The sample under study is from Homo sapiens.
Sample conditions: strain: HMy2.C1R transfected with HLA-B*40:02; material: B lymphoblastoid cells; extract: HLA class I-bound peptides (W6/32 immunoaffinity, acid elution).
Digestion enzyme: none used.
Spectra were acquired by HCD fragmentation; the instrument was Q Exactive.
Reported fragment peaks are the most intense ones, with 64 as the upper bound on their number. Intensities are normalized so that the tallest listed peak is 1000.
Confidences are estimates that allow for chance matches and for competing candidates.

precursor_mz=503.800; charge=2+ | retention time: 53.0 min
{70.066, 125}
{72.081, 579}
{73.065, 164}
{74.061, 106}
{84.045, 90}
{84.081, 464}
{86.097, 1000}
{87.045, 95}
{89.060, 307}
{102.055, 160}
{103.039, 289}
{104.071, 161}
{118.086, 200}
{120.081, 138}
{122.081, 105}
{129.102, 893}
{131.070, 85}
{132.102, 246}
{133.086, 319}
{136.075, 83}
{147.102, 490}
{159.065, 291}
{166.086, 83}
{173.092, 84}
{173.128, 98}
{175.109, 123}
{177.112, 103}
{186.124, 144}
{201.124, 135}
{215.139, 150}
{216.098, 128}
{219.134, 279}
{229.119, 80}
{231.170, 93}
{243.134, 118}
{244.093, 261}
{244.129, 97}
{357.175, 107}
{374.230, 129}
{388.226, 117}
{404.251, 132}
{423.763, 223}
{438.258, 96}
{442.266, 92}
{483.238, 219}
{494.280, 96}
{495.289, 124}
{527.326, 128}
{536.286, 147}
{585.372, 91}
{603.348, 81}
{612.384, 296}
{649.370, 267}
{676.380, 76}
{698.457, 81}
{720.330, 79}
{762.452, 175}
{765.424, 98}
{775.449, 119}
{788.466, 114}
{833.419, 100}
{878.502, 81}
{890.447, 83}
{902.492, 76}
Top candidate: KDFIVGKSL
Probability: 99%
Could also be: n/a
Chemical formula: C47H79N11O13; Calculated monoisotopic mass: 1005.5859 Da; Share of listed intensity explained: 30%; Backbone bonds with an ion: 5 of 8; Measured neutral mass: 1005.585 Da; Stretches of unproven order: F3-V5, G6-K7
Ion assignments:
mz,ion
132.10,y1+
219.13,y2+
404.25,y4+
878.50,y8+
244.13,b2+
603.35,b5+
788.47,b7+
438.26,b8++
201.12,y2-H2O+
495.29,parent-NH3++
72.08,imm V
84.08,imm K-NH3
86.10,imm L/I
120.08,imm F